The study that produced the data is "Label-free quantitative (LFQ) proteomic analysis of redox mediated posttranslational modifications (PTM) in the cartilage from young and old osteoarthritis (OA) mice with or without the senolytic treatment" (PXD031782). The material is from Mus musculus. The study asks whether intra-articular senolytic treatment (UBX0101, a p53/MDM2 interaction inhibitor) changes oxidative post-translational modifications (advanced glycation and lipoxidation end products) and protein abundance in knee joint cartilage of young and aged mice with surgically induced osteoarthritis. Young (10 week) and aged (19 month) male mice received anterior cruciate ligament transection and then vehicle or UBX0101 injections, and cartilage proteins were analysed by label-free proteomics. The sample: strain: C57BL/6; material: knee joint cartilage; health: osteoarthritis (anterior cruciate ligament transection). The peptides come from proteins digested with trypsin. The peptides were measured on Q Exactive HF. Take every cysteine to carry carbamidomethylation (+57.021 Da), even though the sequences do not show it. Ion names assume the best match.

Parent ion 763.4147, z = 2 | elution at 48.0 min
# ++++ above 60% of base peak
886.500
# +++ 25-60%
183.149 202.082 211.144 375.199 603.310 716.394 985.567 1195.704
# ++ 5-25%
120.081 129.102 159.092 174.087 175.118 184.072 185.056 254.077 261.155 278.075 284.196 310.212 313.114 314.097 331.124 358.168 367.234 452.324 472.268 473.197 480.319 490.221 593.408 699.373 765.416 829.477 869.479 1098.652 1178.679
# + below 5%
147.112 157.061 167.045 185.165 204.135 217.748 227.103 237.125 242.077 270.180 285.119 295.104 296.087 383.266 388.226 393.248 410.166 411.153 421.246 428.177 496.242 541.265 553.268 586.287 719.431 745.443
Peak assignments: {"y1 +K": 147.112, "y2 +G": 204.135, "y3 +G": 261.155, "y4 +N": 375.199, "y5 +D": 490.221, "y6 +L": 603.310, "y7 +I": 716.394, "y8 +I": 829.477, "y9 +G": 886.500, "y10 +V": 985.567, "y11 +L": 1098.652, "y12 +P": 1195.704, "b2 +NS": 202.082, "b3 +E": 331.124, "b4 +P": 428.177, "b5 +L": 541.265, "y1-H2O": 129.102, "y5-NH3": 473.197, "y6-NH3": 586.287, "y7-NH3": 699.373, "y9-NH3": 869.479, "y12-NH3": 1178.679, "b2-H2O": 184.072, "b2-NH3": 185.056, "b3-H2O": 313.114, "b3-NH3": 314.097, "b4-H2O": 410.166, "b4-NH3": 411.153, "a2": 174.087, "int. PL-CO": 183.149, "int. PL": 211.144, "int. EP": 227.103, "int. LVG": 270.180, "int. GII": 284.196, "int. PLV": 310.212, "int. PLVG": 367.234, "int. LVGI": 383.266, "int. PLVGI": 480.319}
Sequence: NSEPLVGIILDNGGK - 99%
Mods: none; Formula: C66H112N18O23; Calculated mass: 1524.8148 Da; Mass error: +0.0 ppm; Share of listed intensity explained: 84%; Bond coverage: 13 of 14; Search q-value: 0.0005; Protein match: Collagen alpha-1(XIV) chain (Col14a1, Q80X19); Position in protein: 1313-1327; Stretches of unproven order: N1-S2